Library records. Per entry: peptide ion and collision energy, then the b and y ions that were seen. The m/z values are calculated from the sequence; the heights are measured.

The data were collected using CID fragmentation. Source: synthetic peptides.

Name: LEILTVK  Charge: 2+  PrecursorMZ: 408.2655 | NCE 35
	702.440(16.0) [y6]
	573.397(100.0) [y5]
	469.302(2.0) [b4]
	460.313(16.0) [y4]
	356.218(6.0) [b3]
	347.229(7.0) [y3]
	246.181(1.0) [y2]
	243.134(55.0) [b2]
	147.113(1.0) [y1]

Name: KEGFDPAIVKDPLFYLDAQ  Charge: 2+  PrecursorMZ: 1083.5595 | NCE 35
	1908.974(1.0) [y17]
	1720.895(5.0) [b15]
	1704.884(3.0) [y15]
	1589.857(96.0) [y14]
	1557.831(13.0) [b14]
	1421.767(3.0) [y12]
	1410.763(8.0) [b13]
	1308.683(23.0) [y11]
	1209.615(13.0) [y10]
	1200.626(48.0) [b11]
	1019.512(6.0) [y18 2+]
	1010.525(79.0) [b18 2+]
	975.006(100.0) [b17 2+]
	966.493(47.0) [y8]
	957.504(31.0) [b9]
	954.991(6.0) [y17 2+]
	926.480(1.0) [y16 2+]
	917.493(32.0) [b16 2+]
	869.440(1.0) [y7]
	860.951(11.0) [b15 2+]
	858.436(38.0) [b8]
	852.946(2.0) [y15 2+]
	795.432(2.0) [y14 2+]
	779.419(4.0) [b14 2+]
	756.356(3.0) [y6]
	746.906(2.0) [y13 2+]
	745.352(5.0) [b7]
	674.314(1.0) [b6]
	609.288(6.0) [y5]
	577.262(85.0) [b5]
	462.235(2.0) [b4]
	446.225(2.0) [y4]

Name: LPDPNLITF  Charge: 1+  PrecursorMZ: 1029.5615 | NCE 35
	916.477(10.0) [y8]
	864.483(25.0) [b8]
	819.425(5.0) [y7]
	763.435(100.0) [b7]
	704.398(38.0) [y6]
	650.351(60.0) [b6]
	537.267(28.0) [b5]
	423.224(1.0) [b4]
	326.171(2.0) [b3]

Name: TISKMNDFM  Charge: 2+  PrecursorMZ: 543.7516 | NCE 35
	937.445(27.0) [b8]
	872.364(100.0) [y7]
	790.376(13.0) [b7]
	785.332(3.0) [y6]
	675.349(4.0) [b6]
	657.237(2.0) [y5]
	561.307(2.0) [b5]
	526.197(10.0) [y4]
	469.226(14.0) [b8 2+]
	436.686(2.0) [y7 2+]
	430.266(2.0) [b4]
	412.154(5.0) [y3]
	395.692(1.0) [b7 2+]
	302.171(2.0) [b3]
	297.127(6.0) [y2]
	215.637(4.0) [b4 2+]
	215.139(22.0) [b2]

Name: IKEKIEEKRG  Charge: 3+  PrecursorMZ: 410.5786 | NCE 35
	741.451(4.0) [b6]
	731.405(5.0) [y6]
	618.321(6.0) [y5]
	612.408(1.0) [b5]
	558.822(75.0) [y9 2+]
	499.324(3.0) [b4]
	494.775(100.0) [y8 2+]
	489.278(10.0) [y4]
	435.750(1.0) [b7 2+]
	430.253(8.0) [y7 2+]
	371.229(7.0) [b3]
	366.206(9.0) [y6 2+]
	360.235(8.0) [y3]
	306.708(1.0) [b5 2+]
	245.143(4.0) [y4 2+]
	242.186(4.0) [b2]
	232.140(2.0) [y2]

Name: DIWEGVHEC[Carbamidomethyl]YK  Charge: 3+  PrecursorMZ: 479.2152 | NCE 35
	604.264(100.0) [y9 2+]
	511.224(6.0) [y8 2+]
	446.703(3.0) [y7 2+]
	229.118(6.0) [b2]

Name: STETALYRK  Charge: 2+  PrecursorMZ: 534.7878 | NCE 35
	922.463(28.0) [b8]
	880.489(47.0) [y7]
	766.362(2.0) [b7]
	751.446(100.0) [y6]
	650.398(86.0) [y5]
	603.298(7.0) [b6]
	579.361(89.0) [y4]
	491.272(27.0) [y8 2+]
	490.214(14.0) [b5]
	466.277(72.0) [y3]
	461.735(7.0) [b8 2+]
	440.748(77.0) [y7 2+]
	419.177(14.0) [b4]
	376.227(20.0) [y6 2+]
	325.703(4.0) [y5 2+]
	318.130(6.0) [b3]
	303.214(19.0) [y2]
	290.184(2.0) [y4 2+]
	189.087(15.0) [b2]

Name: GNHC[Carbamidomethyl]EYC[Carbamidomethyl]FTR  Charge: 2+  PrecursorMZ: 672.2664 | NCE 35
	1172.461(2.0) [y8]
	1169.414(3.0) [b9]
	1068.366(4.0) [b8]
	1035.402(38.0) [y7]
	921.298(3.0) [b7]
	875.372(19.0) [y6]
	761.267(4.0) [b6]
	746.329(14.0) [y5]
	643.756(3.0) [y9 2+]
	598.204(8.0) [b5]
	586.734(100.0) [y8 2+]
	585.211(1.0) [b9 2+]
	583.266(13.0) [y4]
	518.205(2.0) [y7 2+]
	469.161(9.0) [b4]
	461.153(2.0) [b7 2+]
	423.235(6.0) [y3]
	381.137(2.0) [b6 2+]
	309.131(5.0) [b3]
	299.606(2.0) [b5 2+]
	276.167(3.0) [y2]

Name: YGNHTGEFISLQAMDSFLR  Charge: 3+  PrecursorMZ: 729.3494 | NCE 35
	1219.574(8.0) [b11]
	1167.583(10.0) [y10]
	1106.490(10.0) [b10]
	1080.551(5.0) [y9]
	1019.458(20.0) [b9]
	1006.465(34.0) [b18 2+]
	983.478(1.0) [y17 2+]
	967.467(48.0) [y8]
	949.923(13.0) [b17 2+]
	906.374(9.0) [b8]
	876.388(24.0) [b16 2+]
	857.927(3.0) [y15 2+]
	839.408(79.0) [y7]
	832.872(33.0) [b15 2+]
	775.359(29.0) [b14 2+]
	768.371(76.0) [y6]
	759.306(5.0) [b7]
	714.371(4.0) [y12 2+]
	709.839(100.0) [b13 2+]
	674.320(71.0) [b12 2+]
	640.837(3.0) [y11 2+]
	637.330(40.0) [y5]
	610.291(19.0) [b11 2+]
	584.295(8.0) [y10 2+]
	573.242(2.0) [b5]
	553.749(9.0) [b10 2+]
	540.779(7.0) [y9 2+]
	522.303(17.0) [y4]
	510.233(7.0) [b9 2+]
	484.237(8.0) [y8 2+]
	435.271(14.0) [y3]
	288.203(5.0) [y2]